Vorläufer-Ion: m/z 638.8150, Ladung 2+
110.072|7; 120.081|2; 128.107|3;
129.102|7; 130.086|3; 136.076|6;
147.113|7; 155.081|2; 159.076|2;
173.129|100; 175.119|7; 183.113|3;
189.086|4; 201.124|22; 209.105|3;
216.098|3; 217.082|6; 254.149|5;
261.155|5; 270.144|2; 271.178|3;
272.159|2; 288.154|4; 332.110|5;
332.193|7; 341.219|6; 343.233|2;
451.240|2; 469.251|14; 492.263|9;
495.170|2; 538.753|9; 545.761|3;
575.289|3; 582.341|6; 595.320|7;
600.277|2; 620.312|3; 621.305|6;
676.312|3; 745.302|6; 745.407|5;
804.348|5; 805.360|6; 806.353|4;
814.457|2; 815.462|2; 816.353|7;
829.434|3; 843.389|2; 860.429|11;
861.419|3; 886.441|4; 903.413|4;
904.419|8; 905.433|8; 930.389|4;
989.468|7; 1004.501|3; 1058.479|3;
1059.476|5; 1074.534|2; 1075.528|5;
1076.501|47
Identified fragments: 147.113: y1 +K, 261.155: y2 +N, 332.193: y3 +A, 469.251: y4 +H, 582.341: y5 +L, 745.407: y6 +Y, 860.429: y7 +D, 989.468: y8 +E, 1076.501: y9 +S, 538.753: y9 2+, 201.124: b2 +SI, 288.154: b3 +S, 129.102: y1-H2O, 130.086: y1-NH3, 451.240: y4-H2O, 1059.476: y9-NH3, 183.113: b2-H2O, 270.144: b3-H2O, 173.129: a2, 189.086: SE-CO internal, 209.105: HA internal, 217.082: SE internal, 332.110: SED internal, 495.170: SEDY internal, 110.072: imm. H, 136.076: imm. Y
Suggested sequence: SISEDYLHANK
ID confidence: 99%
Chemical formula: C55H85N15O20 | Backbone bonds with an ion: 9 of 10 | Cleavage: one end was not made by the enzyme

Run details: The protease used was trypsin. The fragmentation method was HCD.